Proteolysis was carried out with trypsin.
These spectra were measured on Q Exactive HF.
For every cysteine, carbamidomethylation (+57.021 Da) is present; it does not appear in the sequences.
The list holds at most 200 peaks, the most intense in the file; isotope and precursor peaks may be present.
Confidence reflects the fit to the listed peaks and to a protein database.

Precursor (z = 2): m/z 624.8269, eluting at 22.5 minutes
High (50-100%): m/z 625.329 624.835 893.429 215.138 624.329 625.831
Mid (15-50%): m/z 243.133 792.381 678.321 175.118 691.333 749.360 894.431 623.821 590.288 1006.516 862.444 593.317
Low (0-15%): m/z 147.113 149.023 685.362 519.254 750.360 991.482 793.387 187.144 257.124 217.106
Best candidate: EIITTTAGDATR - firm
Modifications: none; Elemental formula: C51H89N15O21; Matched intensity: 44%; Observed mass: 1247.639 Da; Stretches of unproven order: E1-I2, G8-T11
Ion assignments:
y1 175.118
a2 215.138
b2 243.133
y5 519.254
y6 590.288
y7 691.333
y8 792.381
y8 iso1 793.387
y9 893.429
y9 iso1 894.431
y10 1006.516